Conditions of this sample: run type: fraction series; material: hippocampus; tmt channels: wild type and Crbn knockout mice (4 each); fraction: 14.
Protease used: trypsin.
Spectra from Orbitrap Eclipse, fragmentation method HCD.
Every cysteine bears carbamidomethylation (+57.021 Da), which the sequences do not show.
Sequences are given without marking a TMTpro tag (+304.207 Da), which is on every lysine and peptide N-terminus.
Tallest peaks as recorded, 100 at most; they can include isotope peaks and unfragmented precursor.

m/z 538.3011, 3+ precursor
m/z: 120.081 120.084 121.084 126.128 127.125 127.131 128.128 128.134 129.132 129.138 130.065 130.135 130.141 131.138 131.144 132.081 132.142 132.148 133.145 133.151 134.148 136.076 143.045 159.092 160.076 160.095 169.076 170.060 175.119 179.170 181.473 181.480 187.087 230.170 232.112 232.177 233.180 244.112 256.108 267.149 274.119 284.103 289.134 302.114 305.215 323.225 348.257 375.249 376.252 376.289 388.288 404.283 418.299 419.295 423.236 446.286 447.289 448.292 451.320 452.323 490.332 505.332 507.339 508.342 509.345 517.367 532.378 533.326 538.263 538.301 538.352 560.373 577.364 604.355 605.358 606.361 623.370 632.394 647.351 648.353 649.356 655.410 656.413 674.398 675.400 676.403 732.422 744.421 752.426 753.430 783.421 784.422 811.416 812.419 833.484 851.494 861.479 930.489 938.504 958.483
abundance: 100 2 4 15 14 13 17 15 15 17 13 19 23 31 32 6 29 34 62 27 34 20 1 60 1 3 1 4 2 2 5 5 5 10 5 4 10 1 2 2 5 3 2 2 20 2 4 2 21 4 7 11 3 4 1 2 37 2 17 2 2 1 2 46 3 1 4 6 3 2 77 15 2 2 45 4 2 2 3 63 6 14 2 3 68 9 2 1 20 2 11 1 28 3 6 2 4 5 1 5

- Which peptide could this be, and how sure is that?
  VEDYFFGK (0.99)

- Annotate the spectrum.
  451.320 = y1, 508.342 = y2, 655.410 = y3, 404.283 = b1, 533.326 = b2, 648.353 = b3, 811.416 = b4, 958.483 = b5, 490.332 = y2-H2O, 376.289 = a1, 505.332 = a2, 783.421 = a4, 930.489 = a5, 538.301 = parent(3+), 120.081 = F immonium, 136.076 = Y immonium, 305.215 = tag ion, 126.128 = tag reporter, 127.125 = tag reporter, 127.131 = tag reporter, 128.128 = tag reporter, 128.134 = tag reporter, 129.132 = tag reporter, 129.138 = tag reporter, 130.135 = tag reporter, 130.141 = tag reporter, 131.138 = tag reporter, 131.144 = tag reporter, 132.142 = tag reporter, 132.148 = tag reporter, 133.145 = tag reporter, 133.151 = tag reporter, 134.148 = tag reporter, 121.084 = F immonium isotope, 452.323 = y1 isotope, 509.345 = y2 isotope, 649.356 = b3 isotope, 656.413 = y3 isotope, 784.422 = a4 isotope, 812.419 = b4 isotope

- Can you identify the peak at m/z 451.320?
  The identity of the m/z 451.320 peak is y1: the last residue (K), charge 1+.

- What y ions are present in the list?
  y1, y2 and y3.